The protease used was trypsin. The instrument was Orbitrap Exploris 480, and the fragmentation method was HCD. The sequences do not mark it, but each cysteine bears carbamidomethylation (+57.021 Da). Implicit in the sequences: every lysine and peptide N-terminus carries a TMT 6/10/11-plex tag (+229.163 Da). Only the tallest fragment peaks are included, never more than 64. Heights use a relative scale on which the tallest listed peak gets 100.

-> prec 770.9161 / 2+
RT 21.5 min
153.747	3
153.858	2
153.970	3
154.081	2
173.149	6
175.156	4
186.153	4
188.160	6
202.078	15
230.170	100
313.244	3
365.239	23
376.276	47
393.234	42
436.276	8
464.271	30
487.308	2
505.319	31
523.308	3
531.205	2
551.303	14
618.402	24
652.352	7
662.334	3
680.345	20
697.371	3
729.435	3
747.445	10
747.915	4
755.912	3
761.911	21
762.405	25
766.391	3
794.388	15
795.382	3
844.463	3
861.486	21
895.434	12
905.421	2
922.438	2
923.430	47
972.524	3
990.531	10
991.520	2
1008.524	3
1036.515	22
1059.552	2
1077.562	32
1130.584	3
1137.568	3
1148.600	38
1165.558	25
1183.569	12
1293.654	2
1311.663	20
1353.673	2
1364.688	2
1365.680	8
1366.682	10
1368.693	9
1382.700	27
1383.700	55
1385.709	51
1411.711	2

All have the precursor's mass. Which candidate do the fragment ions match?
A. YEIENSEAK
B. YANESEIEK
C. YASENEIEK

C
Compare the matched b and y ions: 4 for A, 12 for B and 16 for C.

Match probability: 0.99
Peak annotations: 230.170: intact tag, 365.239: a1, 376.276: y1, 393.234: b1, 436.276: a2, 464.271: b2, 487.308: y2-H2O, 505.319: y2, 523.308: a3, 551.303: b3, 618.402: y3, 652.352: a4, 662.334: b4-H2O, 680.345: b4, 729.435: y4-H2O, 747.445: y4, 761.911: p-H2O^2, 762.405: p-NH3^2, 766.391: a5, 794.388: b5, 844.463: y5-NH3, 861.486: y5, 895.434: a6, 905.421: b6-H2O, 923.430: b6, 972.524: y6-H2O, 990.531: y6, 1008.524: a7, 1036.515: b7, 1059.552: y7-H2O, 1077.562: y7, 1130.584: y8-H2O, 1137.568: a8, 1148.600: y8, 1165.558: b8